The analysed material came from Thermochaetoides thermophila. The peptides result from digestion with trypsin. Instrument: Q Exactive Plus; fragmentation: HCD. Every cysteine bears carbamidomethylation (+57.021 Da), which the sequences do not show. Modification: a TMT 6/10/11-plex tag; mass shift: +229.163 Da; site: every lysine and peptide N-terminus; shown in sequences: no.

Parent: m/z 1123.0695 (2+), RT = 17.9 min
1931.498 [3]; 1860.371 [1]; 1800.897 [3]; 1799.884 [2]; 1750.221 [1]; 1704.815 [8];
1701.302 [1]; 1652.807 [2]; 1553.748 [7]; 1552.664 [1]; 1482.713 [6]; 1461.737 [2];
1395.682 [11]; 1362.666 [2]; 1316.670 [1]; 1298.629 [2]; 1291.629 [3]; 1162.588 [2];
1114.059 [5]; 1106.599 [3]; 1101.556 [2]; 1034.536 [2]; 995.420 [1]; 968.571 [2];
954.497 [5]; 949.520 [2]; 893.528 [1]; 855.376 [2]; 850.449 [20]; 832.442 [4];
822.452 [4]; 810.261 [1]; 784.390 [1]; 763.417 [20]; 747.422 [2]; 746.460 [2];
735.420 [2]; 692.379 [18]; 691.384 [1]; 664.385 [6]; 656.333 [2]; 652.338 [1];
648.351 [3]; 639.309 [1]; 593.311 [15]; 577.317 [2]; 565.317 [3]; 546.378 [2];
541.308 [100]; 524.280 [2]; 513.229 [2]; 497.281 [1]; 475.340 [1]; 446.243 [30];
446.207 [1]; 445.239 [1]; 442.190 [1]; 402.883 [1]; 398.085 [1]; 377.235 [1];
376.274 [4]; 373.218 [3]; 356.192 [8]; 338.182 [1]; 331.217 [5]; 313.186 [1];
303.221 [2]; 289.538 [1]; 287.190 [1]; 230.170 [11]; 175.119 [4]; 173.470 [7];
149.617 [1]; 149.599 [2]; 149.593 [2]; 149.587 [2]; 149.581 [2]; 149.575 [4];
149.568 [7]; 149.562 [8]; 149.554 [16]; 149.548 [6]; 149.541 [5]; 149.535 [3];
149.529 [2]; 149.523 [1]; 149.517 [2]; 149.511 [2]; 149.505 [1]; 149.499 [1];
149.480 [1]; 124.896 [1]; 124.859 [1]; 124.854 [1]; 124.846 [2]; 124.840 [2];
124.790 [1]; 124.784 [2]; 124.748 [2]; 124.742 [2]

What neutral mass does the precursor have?
A neutral mass of 2244.124 Da follows from (m/z − 1.00728) × 2.

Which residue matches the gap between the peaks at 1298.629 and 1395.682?
That is a gap of 97.053, so it matches proline (P) (residue mass 97.053).

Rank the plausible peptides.
TDFVASPSQEAVQDPAPTR
ID confidence: 99%
Close rivals: n/a

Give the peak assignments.
541.308 y5 | 446.243 b2 | 850.449 b6 | 763.417 b5 | 692.379 b4 | 593.311 b3 | 1395.682 y13 | 230.170 whole tag | 356.192 y3-17 | 1704.815 b14 | 1553.748 y15 | 1482.713 y14 | 664.385 a4 | 1114.059 prec-18^2+ | 331.217 b1 | 954.497 y9 | 832.442 b6-18 | 175.119 y1 | 822.452 a6 | 1291.629 b10 | 565.317 a3 | 373.218 y3 | 1800.897 y17 13C | 524.280 y5-17 | 1162.588 b9 | 1362.666 b11 | 1461.737 b12 | 1652.807 y16 | 1799.884 y17 | 656.333 y6 | 513.229 internal PSQEA | 735.420 a5 | 1034.536 b8 | 1298.629 y12 | 303.221 a1 | 784.390 y7 | 442.190 internal PSQE | 639.309 y6-17

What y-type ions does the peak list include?
y1, y3, y5, y6, y7, y9, y12, y13, y14, y15, y16 and y17.

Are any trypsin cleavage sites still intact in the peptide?
None.

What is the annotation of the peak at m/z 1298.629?
The annotation at m/z 1298.629 is y12, which stands for the last 12 residues (SQEAVQDPAPTR), charge 1+.